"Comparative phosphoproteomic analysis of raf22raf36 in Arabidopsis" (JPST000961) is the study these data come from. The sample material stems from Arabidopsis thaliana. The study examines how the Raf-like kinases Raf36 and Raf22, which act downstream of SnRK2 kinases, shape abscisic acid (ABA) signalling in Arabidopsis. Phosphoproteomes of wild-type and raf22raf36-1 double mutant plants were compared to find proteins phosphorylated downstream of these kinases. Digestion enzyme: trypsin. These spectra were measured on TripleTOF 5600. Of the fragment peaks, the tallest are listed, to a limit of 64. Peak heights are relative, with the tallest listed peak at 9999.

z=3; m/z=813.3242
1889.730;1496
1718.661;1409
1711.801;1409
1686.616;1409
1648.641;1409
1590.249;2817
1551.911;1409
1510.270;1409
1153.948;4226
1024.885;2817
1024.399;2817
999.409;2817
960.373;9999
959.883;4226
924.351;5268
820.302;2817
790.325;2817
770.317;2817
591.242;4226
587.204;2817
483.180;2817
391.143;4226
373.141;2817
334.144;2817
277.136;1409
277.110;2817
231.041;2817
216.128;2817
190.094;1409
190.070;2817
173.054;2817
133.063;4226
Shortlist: {"KSPC(gsh)APSEGGEDGGAAQAEGGSGN": 0.30, "other": 0.70}
Measured neutral mass: 2436.951 Da
Annotation: 133.063 y1; 277.110 y3; 591.242 y7; 790.325 y9; 1648.641 b15; 924.351 b17^2; 959.883 b18^2; 1024.399 b19^2; 173.054 y2-17; 373.141 y5-18